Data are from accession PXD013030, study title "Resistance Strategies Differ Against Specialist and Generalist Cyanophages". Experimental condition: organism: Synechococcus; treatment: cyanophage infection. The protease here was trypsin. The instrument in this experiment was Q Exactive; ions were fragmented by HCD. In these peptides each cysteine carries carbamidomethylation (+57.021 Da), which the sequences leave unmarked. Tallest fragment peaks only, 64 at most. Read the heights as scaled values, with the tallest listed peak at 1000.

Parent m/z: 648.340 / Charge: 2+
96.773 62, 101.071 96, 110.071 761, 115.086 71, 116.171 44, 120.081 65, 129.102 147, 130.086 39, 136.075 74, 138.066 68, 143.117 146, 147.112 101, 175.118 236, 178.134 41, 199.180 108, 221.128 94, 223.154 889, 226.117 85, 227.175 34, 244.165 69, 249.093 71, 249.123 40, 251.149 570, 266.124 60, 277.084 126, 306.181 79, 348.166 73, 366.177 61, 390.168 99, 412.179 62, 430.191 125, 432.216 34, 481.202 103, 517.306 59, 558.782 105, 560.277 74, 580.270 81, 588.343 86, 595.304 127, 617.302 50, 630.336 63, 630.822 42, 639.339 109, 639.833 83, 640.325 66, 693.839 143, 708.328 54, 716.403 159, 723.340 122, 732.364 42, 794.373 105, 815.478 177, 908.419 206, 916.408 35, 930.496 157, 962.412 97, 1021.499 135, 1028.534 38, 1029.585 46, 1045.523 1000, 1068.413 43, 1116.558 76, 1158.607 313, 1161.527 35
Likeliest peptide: HIDDVQATLQR [very strong]
Theoretical neutral mass: 1294.6630 Da
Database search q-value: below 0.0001
Order taken from the database: T8-Q10
Fragment annotation: 1045.523 -> y9, 223.154 -> a2, 110.071 -> imm H, 251.149 -> b2, 1158.607 -> y10, 175.118 -> y1, 815.478 -> y7, 716.403 -> y6, 930.496 -> y8, 481.202 -> b4, 101.071 -> imm Q, 588.343 -> y5, 580.270 -> b5, 348.166 -> b3-H2O, 366.177 -> b3, 517.306 -> y4, 708.328 -> b6
Probably co-isolated: M[+15.9949]ELNAYQDAAR (2+), giving 277.084 -> b2, 390.168 -> b3, 432.216 -> y4, 560.277 -> y5, 723.340 -> y6, 794.373 -> y7, 908.419 -> y8, 1021.499 -> y9